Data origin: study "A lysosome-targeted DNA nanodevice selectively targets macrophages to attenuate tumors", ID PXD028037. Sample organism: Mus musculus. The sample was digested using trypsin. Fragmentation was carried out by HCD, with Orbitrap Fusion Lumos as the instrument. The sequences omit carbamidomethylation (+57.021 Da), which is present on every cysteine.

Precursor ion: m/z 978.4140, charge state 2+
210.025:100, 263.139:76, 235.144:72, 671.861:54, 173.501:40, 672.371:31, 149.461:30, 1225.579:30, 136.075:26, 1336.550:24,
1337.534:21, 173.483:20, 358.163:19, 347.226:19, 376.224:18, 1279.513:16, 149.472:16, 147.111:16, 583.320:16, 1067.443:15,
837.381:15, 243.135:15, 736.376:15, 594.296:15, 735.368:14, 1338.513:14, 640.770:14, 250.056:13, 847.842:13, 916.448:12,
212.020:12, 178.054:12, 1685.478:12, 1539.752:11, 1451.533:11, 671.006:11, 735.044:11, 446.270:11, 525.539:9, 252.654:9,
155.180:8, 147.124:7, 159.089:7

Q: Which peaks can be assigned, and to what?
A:
immonium Y: 136.075
y1: 147.111
a2: 235.144
b2: 263.139
y3: 347.226
int(LED): 358.163
b3: 376.224
y5: 594.296
y7: 837.381
y9: 1067.443
y11: 1279.513
y12: 1336.550
y13: 1451.533

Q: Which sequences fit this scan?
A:
  YVLEDGPDDDENSCSLK | high, 99%

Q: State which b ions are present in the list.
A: b2 and b3.

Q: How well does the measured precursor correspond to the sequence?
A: The theoretical m/z is 978.4124, which gives an error of +1.7 ppm.

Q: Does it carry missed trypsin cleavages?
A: Missed sites: 0.